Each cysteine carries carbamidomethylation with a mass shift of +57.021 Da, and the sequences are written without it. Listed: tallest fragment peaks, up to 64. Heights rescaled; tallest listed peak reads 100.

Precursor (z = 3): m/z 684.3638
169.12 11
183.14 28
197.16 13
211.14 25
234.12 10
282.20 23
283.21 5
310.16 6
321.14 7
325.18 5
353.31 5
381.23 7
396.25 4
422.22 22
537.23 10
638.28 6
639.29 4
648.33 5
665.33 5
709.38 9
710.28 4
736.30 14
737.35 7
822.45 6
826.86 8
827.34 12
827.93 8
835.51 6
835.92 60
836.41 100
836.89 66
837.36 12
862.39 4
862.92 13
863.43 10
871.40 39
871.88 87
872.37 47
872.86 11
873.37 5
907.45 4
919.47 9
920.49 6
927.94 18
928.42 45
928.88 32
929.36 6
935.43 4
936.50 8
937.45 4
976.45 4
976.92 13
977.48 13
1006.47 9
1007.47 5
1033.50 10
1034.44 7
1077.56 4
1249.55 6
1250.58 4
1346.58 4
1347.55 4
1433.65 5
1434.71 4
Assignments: 234.12 is y2 +SK | 321.14 is y3 +S | 422.22 is y4 +T | 537.23 is y5 +D | 665.33 is y6 +Q | 736.30 is y7 +A | 835.51 is y8 +V | 936.50 is y9 +T | 1033.50 is y10 +P | 1249.55 is y12 +SE | 1346.58 is y13 +P | 836.41 is y16(2+) +PAR | 871.88 is y17(2+) +A | 928.42 is y18(2+) +L | 976.92 is y19(2+) +P | 197.16 is b2 +VP | 310.16 is b3 +L | 381.23 is b4 +A | 648.33 is y6-17 | 826.86 is y16-18(2+) | 862.39 is y17-18(2+) | 169.12 is a2 | 282.20 is a3 | 737.35 is y7 13C | 937.45 is y9 13C | 1034.44 is y10 13C | 1250.58 is y12 13C | 1347.55 is y13 13C
Hits: {"VPLAPARPSEPTVAQDTSSK": 0.99}
Mods: none
Formula: C88H147N25O31
Matched intensity: 47%
Bond coverage: 15 of 19
Source protein: Cyclic nucleotide-regulated ABC bacteriocin/lantibiotic exporters (Tery_1352, Q116A9)
Residues: 266-285
Precursor neutral mass: 2050.070 Da
Order not shown by the fragments: P5-R7, S9-E10, S19-K20

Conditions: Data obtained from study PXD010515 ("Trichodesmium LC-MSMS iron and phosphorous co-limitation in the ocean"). The sample was taken from Trichodesmium erythraeum IMS101. The sample: strain: IMS101. enzyme=trypsin. Instrument of acquisition: Orbitrap Fusion. Expect fragment mass errors of up to 0.5 m/z.